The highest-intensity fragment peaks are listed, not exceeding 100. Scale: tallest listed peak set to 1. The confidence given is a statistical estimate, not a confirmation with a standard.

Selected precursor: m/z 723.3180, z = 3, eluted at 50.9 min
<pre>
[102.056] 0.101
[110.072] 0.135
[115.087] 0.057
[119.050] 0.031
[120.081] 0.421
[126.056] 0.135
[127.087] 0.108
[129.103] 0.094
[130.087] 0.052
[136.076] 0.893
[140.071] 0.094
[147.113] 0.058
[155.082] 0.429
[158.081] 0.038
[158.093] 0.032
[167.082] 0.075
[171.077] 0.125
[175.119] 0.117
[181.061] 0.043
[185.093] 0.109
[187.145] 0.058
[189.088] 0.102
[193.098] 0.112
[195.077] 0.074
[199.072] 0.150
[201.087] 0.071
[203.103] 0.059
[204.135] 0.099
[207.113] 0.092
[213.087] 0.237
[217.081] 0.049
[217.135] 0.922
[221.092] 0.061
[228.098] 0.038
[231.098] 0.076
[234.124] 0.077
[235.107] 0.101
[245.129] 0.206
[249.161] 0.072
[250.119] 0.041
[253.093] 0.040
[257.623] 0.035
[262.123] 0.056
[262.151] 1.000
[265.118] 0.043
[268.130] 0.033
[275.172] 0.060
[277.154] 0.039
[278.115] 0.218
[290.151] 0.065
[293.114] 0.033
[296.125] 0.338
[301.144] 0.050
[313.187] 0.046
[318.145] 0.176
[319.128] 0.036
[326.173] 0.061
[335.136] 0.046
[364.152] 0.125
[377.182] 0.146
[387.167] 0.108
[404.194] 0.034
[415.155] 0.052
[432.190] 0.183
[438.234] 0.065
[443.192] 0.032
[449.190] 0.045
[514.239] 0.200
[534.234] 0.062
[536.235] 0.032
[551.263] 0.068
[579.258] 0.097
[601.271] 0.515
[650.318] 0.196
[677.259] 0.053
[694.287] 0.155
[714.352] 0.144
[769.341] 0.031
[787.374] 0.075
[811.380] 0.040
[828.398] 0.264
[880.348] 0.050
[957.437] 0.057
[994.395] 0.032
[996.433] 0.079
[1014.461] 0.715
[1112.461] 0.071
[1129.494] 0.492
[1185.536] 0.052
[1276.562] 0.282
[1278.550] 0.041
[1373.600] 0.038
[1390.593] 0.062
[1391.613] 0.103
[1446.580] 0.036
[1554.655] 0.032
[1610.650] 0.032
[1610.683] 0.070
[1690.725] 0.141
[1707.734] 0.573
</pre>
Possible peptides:
* ESPFPGYNFDGENLSHDSR (99%)
Modified residues: none
Elemental formula: C94H130N26O34
Intensity explained: 67%
Cleavages seen: 15 of 18
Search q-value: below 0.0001
Observed mass: 2166.932 Da
Residues the ladder does not order: E1-S2, P3-F4, G6-Y7
Fragment assignments:
262.151 → y2
136.076 → immonium Y
1014.461 → y9
1707.734 → y15
601.271 → y5
1129.494 → y10
155.082 → int. PG
120.081 → immonium F
296.125 → b3-H2O
1276.562 → y11
828.398 → y7
278.115 → int. YN
245.129 → y2-NH3
514.239 → y4
432.190 → int. PGYN
318.145 → int. PGY
694.287 → int. PGYNFD
199.072 → b2-H2O
377.182 → y3
714.352 → y6
1690.725 → y15-NH3
110.072 → immonium H
175.119 → y1
193.098 → int. GY-CO
185.093 → int. SP
127.087 → int. PG-CO
189.088 → a2
102.056 → a1
579.258 → int. PGYNF
996.433 → y9-H2O
167.082 → int. SP-H2O
1112.461 → y10-NH3
1610.683 → y14
1390.593 → y12
221.092 → int. GY
957.437 → y8
301.144 → y5++
217.081 → b2
335.136 → int. GYN
250.119 → int. YN-CO
253.093 → int. HD
811.380 → y7-NH3
257.623 → y4++
158.093 → y1-NH3
443.192 → b4-H2O
Apparently also in the isolation window: ETIYAEYIFNHHPDYAGK, charge 3, m/z 723.34; its peaks: y1 147.113, y2 204.135, b2 231.098, y3 275.172, y4 438.234, y6 650.318, y7 787.374

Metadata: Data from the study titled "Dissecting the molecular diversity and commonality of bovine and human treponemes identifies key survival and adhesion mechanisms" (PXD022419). The sample: material: cell pellet. Digestion protease: trypsin. Instrument | Q Exactive.